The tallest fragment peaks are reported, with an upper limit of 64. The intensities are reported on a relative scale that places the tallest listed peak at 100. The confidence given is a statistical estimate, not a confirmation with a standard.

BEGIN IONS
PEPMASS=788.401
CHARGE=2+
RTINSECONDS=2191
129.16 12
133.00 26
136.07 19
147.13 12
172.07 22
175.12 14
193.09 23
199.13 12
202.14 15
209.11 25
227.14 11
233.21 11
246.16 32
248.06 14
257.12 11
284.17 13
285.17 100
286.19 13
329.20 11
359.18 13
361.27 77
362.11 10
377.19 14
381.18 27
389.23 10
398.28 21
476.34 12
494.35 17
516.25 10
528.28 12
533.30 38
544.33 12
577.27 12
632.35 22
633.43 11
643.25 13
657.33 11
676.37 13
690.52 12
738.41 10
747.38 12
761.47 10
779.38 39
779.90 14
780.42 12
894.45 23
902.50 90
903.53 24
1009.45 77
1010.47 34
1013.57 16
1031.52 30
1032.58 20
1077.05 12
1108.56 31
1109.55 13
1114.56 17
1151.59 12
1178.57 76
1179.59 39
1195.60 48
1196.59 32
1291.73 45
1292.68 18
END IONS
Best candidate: NGLLFEPESVDDLK (firm, 99%)
Formula: C70H110N16O25
Bonds covered: 7 of 13
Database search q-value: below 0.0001
From protein: Glycosyl transferase group 1 (Nmar_0120, A9A159)
Taxon: Nitrosopumilus maritimus
Measured neutral mass: 1574.787 Da
Residues the ladder does not order: N1-G2, P7-E8, S9-L13
Explained peaks: 129.16 (y1-H2O) | 147.13 (y1) | 172.07 (b2) | 257.12 (a3) | 285.17 (b3) | 381.18 (b4-NH3) | 398.28 (b4) | 516.25 (y9(2+)) | 528.28 (b5-NH3) | 657.33 (b6-NH3) | 676.37 (y6) | 779.38 (precursor-H2O(2+)) | 902.50 (y8) | 903.53 (y8 iso1) | 1031.52 (y9) | 1032.58 (y9 iso1) | 1178.57 (y10) | 1179.59 (y10 iso1) | 1291.73 (y11) | 1292.68 (y11 iso1)

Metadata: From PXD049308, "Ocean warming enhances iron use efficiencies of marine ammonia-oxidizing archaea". The sample under study is from Nitrosopumilus maritimus SCM1. Sample conditions: strain: SCM1; material: whole cells; medium: trace metal clean medium with 1 mM ammonia. Protease: trypsin. Mass spectrometer: Orbitrap Fusion. Fragment masses are of low resolution, good to about 0.5 m/z.